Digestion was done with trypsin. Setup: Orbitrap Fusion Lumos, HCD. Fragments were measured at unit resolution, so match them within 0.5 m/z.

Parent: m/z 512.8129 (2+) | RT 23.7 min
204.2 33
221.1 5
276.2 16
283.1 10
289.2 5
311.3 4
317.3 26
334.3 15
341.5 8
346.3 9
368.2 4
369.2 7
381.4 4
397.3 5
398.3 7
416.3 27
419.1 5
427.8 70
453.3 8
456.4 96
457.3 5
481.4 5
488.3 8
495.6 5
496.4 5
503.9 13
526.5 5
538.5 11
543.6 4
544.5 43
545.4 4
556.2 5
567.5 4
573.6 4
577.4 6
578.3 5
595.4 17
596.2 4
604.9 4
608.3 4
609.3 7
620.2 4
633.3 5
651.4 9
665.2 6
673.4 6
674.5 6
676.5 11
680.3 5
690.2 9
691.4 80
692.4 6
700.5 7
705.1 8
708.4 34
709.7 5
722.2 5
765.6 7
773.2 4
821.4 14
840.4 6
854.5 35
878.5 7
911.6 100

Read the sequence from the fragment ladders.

The precursor is at m/z 512.8129, its charge is 2+, and its neutral mass is 1023.611 Da.

y series, C-terminal end first, starting from the mass of water plus a proton (19.018):
y2 204.2: +185.2 = a gap, perhaps A + N, or G + K/Q
y3 317.3: +113.1 = L/I
y4 416.3: +99.0 = V
y5 544.5: +128.2 = K/Q
y6 691.4: +146.9 = F
y7 854.5: +163.1 = Y
y8 911.6: +57.1 = G
Delta (MH+ - last y): 113.0 = L/I

The b series goes from the N-terminus, and its starting value is a proton (1.007):
b? 334.3: +333.3 = a gap, perhaps F + W, or M(+15.99) + W
b? 481.4: +147.1 = F
b? 609.3: +127.9 = K/Q
b? 708.4: +99.1 = V
b? 821.4: +113.0 = L/I
b? 878.5: +57.1 = G
Taking water and the last b ion from MH+ leaves 128.1 = K/Q

The matching sequence is LGYFKVLGK, which has a calculated mass of 1023.612 Da. Caveat: nothing in these steps tells L from I or K from Q.

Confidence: firm, 99%
Marked peaks: 204.2 y2; 317.3 y3; 416.3 y4; 544.5 y5; 691.4 y6; 346.3 y6^2; 854.5 y7; 427.8 y7^2; 911.6 y8; 456.4 y8^2; 334.3 b3; 481.4 b4; 609.3 b5; 708.4 b6; 821.4 b7; 878.5 b8; 398.3 y4-H2O; 526.5 y5-H2O; 673.4 y6-H2O; 674.5 y6-NH3; 453.3 a4; 503.9 parent-H2O^2; 545.4 y5 iso1; 692.4 y6 iso1